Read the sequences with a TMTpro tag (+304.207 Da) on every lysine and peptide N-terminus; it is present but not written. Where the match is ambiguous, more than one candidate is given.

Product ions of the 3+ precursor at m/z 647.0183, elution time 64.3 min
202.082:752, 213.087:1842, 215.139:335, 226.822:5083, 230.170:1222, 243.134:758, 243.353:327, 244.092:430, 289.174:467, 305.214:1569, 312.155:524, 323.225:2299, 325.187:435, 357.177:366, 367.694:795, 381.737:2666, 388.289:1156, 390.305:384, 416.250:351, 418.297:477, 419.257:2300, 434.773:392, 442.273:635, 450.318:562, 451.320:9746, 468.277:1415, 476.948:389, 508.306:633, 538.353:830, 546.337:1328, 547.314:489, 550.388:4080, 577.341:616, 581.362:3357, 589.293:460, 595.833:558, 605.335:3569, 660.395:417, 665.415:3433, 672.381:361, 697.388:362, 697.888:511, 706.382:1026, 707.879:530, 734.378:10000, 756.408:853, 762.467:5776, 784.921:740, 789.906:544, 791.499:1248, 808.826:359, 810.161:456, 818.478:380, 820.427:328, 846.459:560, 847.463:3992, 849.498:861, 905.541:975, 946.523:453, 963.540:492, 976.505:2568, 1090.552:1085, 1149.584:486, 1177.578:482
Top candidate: NWELENSPDVK (near certain)
Formula: C74[13C]14H137N17[15N]4O27
Theoretical neutral mass: 1938.0344 Da
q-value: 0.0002
Taxon: Bdellovibrio bacteriovorus
Neutral mass: 1938.033 Da
Order not fixed by the main ion series: none
Peak labels:
202.082:752 <NS internal>, 213.087:1842 <PD internal>, 215.139:335 <EL-CO internal>, 226.822:5083 <none>, 230.170:1222 <none>, 243.134:758 <EL internal>, 243.353:327 <none>, 244.092:430 <EN internal>, 289.174:467 <none>, 305.214:1569 <tag ion>, 312.155:524 <PDV internal>, 323.225:2299 <none>, 325.187:435 <none>, 357.177:366 <LEN internal>, 367.694:795 <none>, 381.737:2666 <y4++>, 388.289:1156 <none>, 390.305:384 <none>, 416.250:351 <y5-H2O++>, 418.297:477 <none>, 419.257:2300 <b1>, 434.773:392 <none>, 442.273:635 <none>, 450.318:562 <none>, 451.320:9746 <y1>, 468.277:1415 <none>, 476.948:389 <none>, 508.306:633 <none>, 538.353:830 <none>, 546.337:1328 <none>, 547.314:489 <none>, 550.388:4080 <y2>, 577.341:616 <a2>, 581.362:3357 <none>, 589.293:460 <none>, 595.833:558 <none>, 605.335:3569 <b2>, 660.395:417 <none>, 665.415:3433 <y3>, 672.381:361 <none>, 697.388:362 <none>, 697.888:511 <none>, 706.382:1026 <a3>, 707.879:530 <none>, 734.378:10000 <b3>, 756.408:853 <none>, 762.467:5776 <y4>, 784.921:740 <none>, 789.906:544 <none>, 791.499:1248 <none>, 808.826:359 <none>, 810.161:456 <none>, 818.478:380 <none>, 820.427:328 <none>, 846.459:560 <none>, 847.463:3992 <b4>, 849.498:861 <y5>, 905.541:975 <none>, 946.523:453 <y6-NH3>, 963.540:492 <y6>, 976.505:2568 <b5>, 1090.552:1085 <b6>, 1149.584:486 <a7>, 1177.578:482 <b7>

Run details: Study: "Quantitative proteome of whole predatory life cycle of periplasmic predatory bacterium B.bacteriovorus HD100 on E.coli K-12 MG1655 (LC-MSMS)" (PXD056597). The sample was obtained from Bdellovibrio bacteriovorus HD100. Conditions of this sample: strain: HD100 and K-12 MG1655; material: cell pellet; genotype: wild type; medium: Ca/HEPES buffer. Protein cleavage by trypsin. The mass spectrometer was Orbitrap Fusion Lumos.